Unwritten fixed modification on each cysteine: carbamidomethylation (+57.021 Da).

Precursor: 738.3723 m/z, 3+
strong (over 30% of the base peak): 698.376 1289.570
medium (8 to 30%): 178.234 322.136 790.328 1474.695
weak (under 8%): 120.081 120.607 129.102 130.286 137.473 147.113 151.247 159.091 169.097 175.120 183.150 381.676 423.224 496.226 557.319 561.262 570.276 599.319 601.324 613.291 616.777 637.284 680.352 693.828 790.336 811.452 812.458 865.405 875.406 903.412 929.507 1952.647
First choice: RSHDM[Oxidation]FLSNQGLLPPIDEK - 99%
Theoretical neutral mass: 2212.0947 Da
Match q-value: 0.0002
Neutral mass: 2212.095 Da
Order not shown by the fragments: R1-D4, S8-Q10, P15-E18
Matched peaks: y1 at 147.11 | y5 at 601.32 | y6 at 698.38 | y7 at 811.45 | b4 at 496.23 | b5 2+ at 322.14 | b6 at 790.33 | b7 at 903.41 | b10 2+ at 616.78 | b11 at 1289.57 | y1-H2O at 129.10 | y6-H2O at 680.35 | int. PPID at 423.22 | imm. F at 120.08

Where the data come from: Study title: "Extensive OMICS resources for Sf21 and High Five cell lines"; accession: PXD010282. Organisms in this study: Spodoptera frugiperda and Trichoplusia ni. Recorded for this sample: strain: High Five; material: cells; extract: tryptic peptides, high pH reversed-phase prefractionated; method: MaxQuant Andromeda peak list, HCD FTMS. The proteins underwent trypsin digestion. Multiply charged fragments may be listed at their singly charged m/z, since the data were charge-deconvoluted.